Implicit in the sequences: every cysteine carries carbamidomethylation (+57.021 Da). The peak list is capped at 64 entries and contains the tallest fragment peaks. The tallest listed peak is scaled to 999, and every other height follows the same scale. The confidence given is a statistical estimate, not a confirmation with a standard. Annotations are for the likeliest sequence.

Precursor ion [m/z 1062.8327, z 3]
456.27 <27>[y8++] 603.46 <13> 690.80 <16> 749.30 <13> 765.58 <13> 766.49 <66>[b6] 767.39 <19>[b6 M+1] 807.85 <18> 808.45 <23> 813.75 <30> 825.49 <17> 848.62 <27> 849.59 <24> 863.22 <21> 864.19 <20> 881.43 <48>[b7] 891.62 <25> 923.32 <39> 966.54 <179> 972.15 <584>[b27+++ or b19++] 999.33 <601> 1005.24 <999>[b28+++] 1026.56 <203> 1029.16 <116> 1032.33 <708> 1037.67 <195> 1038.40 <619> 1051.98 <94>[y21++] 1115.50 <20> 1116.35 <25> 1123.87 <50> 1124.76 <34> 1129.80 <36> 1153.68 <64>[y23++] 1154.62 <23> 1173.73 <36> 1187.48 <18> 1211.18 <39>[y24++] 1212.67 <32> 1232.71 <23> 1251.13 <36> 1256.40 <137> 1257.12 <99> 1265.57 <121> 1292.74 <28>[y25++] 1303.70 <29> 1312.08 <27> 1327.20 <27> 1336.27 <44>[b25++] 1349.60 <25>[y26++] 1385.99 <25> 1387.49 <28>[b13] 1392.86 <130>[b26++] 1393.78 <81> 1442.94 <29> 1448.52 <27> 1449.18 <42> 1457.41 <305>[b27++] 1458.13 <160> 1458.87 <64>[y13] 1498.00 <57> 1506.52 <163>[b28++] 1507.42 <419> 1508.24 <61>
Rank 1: FNKVNYN(deam)GFSGSAGGLNTNNFAEHELEVVG 85%; or none of these 15%
Calculated monoisotopic mass: 3185.4690 Da
Error: +2.3 ppm
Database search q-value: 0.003
Observed mass: 3185.476 Da
Order taken from the database: F1-V4, G8-F9, S10-A13, G14-N17, T18-A22, E23-E25, V29-G30

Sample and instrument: Species listed for the study: Synechococcus sp. and Picosynechococcus sp. PCC 7002. Conditions of this sample: strain: PCC 7002; material: cells; medium: A+ medium, 37 °C, continuous light; treatment: biotin-phenol 2.5 mM 30 min then H2O2 10 mM 1 min (APEX2 labelling); extract: streptavidin enrichment of biotinylated proteins, on-bead trypsin digest. The protease here was trypsin. For these measurements the instrument was Q Exactive HF-X. Expect fragment mass errors of up to 0.5 m/z.